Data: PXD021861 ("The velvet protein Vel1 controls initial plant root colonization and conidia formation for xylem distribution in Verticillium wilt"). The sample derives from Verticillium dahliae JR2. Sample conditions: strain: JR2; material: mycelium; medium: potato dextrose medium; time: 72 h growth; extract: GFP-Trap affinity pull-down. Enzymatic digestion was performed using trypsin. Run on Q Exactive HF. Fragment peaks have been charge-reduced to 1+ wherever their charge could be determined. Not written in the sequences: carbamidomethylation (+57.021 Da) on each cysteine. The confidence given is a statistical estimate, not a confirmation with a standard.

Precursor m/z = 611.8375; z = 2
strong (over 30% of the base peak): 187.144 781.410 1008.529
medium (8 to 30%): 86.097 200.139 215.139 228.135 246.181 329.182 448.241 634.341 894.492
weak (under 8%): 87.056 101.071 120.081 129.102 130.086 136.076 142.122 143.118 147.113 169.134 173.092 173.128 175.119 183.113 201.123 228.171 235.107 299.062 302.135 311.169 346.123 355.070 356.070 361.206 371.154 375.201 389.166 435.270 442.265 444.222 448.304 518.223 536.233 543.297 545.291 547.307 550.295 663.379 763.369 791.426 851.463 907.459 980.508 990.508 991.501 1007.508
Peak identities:
a_2	187.144
y_9	1008.529
y_7	781.410
b_2	215.139
y_6	634.341
b_3	329.182
imm L/I	86.097
internal LN-CO	200.139
y_4	448.241
y_8	894.492
internal LN	228.135
y_2	246.181
y_1-H2O	129.102
y_1	147.113
imm F	120.081
imm N	87.056
y_9-NH3	991.501
y_5	547.307
internal NLF	375.201
internal SVSD	389.166
b_4	442.265
internal VSD	302.135
y_1-NH3	130.086
y_3	361.206
b_3-H2O	311.169
internal FS	235.107
y_2-H2O	228.171
Likeliest peptide: TLNLFSVSDVK, almost certain, 99%
Precursor mass error: -0.0 ppm
Bonds covered: 9 of 10
Source protein: Eukaryotic translation initiation factor 3 subunit B (PRT1, A0A2J8DTU9)
Neutral mass: 1221.660 Da
Stretches of unproven order: T1-L2